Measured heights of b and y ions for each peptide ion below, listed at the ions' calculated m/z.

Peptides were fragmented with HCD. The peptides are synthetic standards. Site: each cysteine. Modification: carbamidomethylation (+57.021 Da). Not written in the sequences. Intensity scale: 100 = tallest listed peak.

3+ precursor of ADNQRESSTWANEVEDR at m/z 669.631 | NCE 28
175.119, int 21 (y1);
187.071, int 5 (b2);
259.632, int 1 (y4++);
290.146, int 19 (y2);
301.114, int 1 (b3);
357.662, int 1 (b6++);
381.175, int 4 (y6++);
401.178, int 8 (b7++);
416.693, int 1 (y7++);
419.188, int 33 (y3);
429.173, int 2 (b4);
444.694, int 1 (b8++);
495.218, int 9 (b9++);
509.733, int 6 (y8++);
518.257, int 53 (y4);
560.257, int 1 (y9++);
585.274, int 4 (b5);
588.257, int 9 (b10++);
623.776, int 5 (b11++);
647.289, int 35 (y11++);
647.299, int 35 (y5);
680.797, int 2 (b12++);
714.317, int 6 (b6);
745.319, int 12 (b13++);
761.342, int 100 (y6);
789.861, int 2 (y13++);
801.349, int 11 (b7);
832.380, int 75 (y7);
853.890, int 1 (y14++);
888.381, int 14 (b8);
910.912, int 6 (y15++);
968.425, int 2 (y16++);
989.428, int 50 (b9);
1018.459, int 20 (y8);
1119.506, int 3 (y9);
1175.508, int 11 (b10);
1206.539, int 1 (y10);
1246.545, int 8 (b11);
1293.571, int 1 (y11);
1360.588, int 1 (b12)

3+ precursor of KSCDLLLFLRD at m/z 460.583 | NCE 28
134.045, int 1 (y1);
216.134, int 1 (b2);
246.100, int 1 (b4++);
275.653, int 11 (y4++);
290.146, int 5 (y2);
302.642, int 2 (b5++);
332.195, int 11 (y5++);
359.184, int 2 (b6++);
376.165, int 1 (b3);
388.737, int 1 (y6++);
403.230, int 34 (y3);
415.726, int 1 (b7++);
491.192, int 20 (b4);
550.298, int 100 (y4);
604.276, int 58 (b5);
623.852, int 1 (b10++);
663.382, int 64 (y5);
717.360, int 53 (b6);
776.466, int 5 (y6);
830.444, int 9 (b7);
977.512, int 1 (b8)

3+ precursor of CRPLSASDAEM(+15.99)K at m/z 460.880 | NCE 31
147.113, int 27 (y1);
207.600, int 3 (b3++);
212.099, int 5 (y3++);
264.142, int 2 (b4++);
294.148, int 44 (y2);
307.658, int 23 (b5++);
317.139, int 50 (b2);
348.647, int 5 (y6++);
423.191, int 14 (y3);
494.228, int 61 (y4);
527.276, int 79 (b4);
609.255, int 53 (y5);
614.308, int 100 (b5);
685.345, int 62 (b6);
696.287, int 68 (y6);
767.324, int 18 (y7);
772.377, int 11 (b7);
854.356, int 11 (y8);
887.404, int 5 (b8)

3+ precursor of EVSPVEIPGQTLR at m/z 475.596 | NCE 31
175.119, int 35 (y1);
229.118, int 16 (b2);
288.203, int 3 (y2);
316.150, int 7 (b3);
336.195, int 64 (y6++);
389.251, int 3 (y3);
413.203, int 40 (b4);
512.271, int 11 (b5);
517.309, int 12 (y4);
574.331, int 42 (y5);
641.314, int 30 (b6);
671.383, int 100 (y6);
754.398, int 3 (b7);
784.468, int 3 (y7);
913.510, int 5 (y8)